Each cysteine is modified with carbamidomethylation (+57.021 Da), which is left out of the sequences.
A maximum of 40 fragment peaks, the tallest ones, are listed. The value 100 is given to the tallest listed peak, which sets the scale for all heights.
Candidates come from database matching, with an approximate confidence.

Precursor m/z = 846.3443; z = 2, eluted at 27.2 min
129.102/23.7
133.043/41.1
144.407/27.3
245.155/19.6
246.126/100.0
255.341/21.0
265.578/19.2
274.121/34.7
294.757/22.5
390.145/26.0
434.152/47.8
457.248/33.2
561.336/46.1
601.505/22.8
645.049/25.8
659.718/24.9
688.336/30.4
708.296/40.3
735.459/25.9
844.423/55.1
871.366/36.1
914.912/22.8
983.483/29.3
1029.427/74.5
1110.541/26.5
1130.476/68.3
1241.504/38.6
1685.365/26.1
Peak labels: 708.296: y6; 871.366: y7 +Y; 1029.427: y9 +GT; 1130.476: y10 +T; 274.121: b2 +CL; 434.152: b3 +C; 129.102: y1-H2O; 1241.504: y11-NH3; 133.043: a1; 246.126: a2; 390.145: int CQT
Assignment: CLCQTGTYGTNCEK, 90%
Mods: only the fixed ones
Theoretical neutral mass: 1690.6749 Da
Backbone bonds with an ion: 6 of 13
Species: Sparus aurata
Measured neutral mass: 1690.674 Da

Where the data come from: This one is from Sparus aurata. Experimental condition: material: liver; trial: net handling; time: 45 days. The sample was digested using trypsin. The mass spectrometer was Q Exactive.